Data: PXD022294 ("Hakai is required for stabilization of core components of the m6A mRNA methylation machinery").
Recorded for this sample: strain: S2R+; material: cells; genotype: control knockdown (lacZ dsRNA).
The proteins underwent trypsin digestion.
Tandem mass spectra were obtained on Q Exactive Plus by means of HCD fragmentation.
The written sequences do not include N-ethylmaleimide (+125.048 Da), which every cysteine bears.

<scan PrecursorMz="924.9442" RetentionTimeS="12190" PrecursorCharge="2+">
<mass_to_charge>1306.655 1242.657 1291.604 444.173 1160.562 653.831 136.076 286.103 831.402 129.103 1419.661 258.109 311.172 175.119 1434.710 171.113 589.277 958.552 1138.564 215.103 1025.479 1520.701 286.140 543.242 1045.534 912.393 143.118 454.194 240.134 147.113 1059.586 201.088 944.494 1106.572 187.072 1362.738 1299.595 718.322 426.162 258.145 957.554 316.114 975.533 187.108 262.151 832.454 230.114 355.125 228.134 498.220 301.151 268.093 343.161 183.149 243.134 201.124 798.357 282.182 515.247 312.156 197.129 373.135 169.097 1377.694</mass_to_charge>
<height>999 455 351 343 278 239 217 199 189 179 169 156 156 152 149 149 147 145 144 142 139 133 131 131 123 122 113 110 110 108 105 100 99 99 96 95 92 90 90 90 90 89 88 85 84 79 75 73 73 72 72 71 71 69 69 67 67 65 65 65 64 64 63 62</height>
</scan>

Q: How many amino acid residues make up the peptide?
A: It contains 16 residues.

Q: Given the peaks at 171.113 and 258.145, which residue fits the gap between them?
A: A difference of 87.032 is observed; it matches serine (S), residue mass 87.032.

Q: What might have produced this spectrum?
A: AVSATQMDTLLECVSR (99%)

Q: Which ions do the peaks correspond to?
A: 1291.604 (y10); 1160.562 (y9); 831.402 (y6); 1419.661 (y11); 311.172 (b4-18); 175.119 (y1); 171.113 (b2); 589.277 (y4); 1520.701 (y12); 1045.534 (y8); 143.118 (a2); 240.134 (b3-18); 944.494 (y7); 718.322 (y5); 258.145 (b3); 262.151 (y2); 301.151 (internal-ATQ)

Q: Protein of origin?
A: Nucleolar pre-ribosomal-associated protein 1 (Dmel\CG12499, Q9VD07), residues 1970 to 1985.

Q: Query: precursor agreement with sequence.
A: -1.0 ppm, based on a calculated m/z of 924.9451.